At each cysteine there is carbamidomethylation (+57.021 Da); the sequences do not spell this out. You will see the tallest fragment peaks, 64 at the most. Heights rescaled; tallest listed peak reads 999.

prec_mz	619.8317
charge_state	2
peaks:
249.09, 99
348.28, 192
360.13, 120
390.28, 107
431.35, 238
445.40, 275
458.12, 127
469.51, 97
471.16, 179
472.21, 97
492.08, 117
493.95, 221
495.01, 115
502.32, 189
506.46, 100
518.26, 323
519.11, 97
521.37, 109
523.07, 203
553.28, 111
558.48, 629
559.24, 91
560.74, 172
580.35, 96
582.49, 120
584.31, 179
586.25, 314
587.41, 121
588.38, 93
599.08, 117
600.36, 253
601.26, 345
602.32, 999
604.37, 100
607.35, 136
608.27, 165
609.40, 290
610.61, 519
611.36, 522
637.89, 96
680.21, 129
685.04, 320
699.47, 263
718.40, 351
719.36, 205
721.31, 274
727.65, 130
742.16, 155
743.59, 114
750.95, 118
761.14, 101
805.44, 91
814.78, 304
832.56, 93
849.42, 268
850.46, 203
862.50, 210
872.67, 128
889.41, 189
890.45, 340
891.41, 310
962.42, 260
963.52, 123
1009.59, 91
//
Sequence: LYLMTVSANAR (prob. 99%)
Formula: C54H91N15O16S | Precursor error: -0.0 ppm | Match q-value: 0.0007 | Organism: Ceratopteris richardii | Measured neutral mass: 1237.649 Da | Order not fixed by the main ion series: L1-Y2, T5-V6, N9-R11
Fragment assignments:
a2	249.09
y3	360.13
b3	390.28
y4	431.35
y5	518.26
y5 M+1	519.11
b4	521.37
b5-H2O	604.37
parent-H2O²⁺	610.61
y7	718.40
y7 M+1	719.36
b6	721.31
y8	849.42
y9	962.42
y9 M+1	963.52

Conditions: The sample was prepared from Ceratopteris richardii. Sample conditions: run type: fraction series; material: frond extract; extract: native extract, size exclusion chromatography. The sample was digested using trypsin. The mass spectrometer used for acquisition was Orbitrap Fusion. The fragment scans are low resolution (about ±0.5 m/z).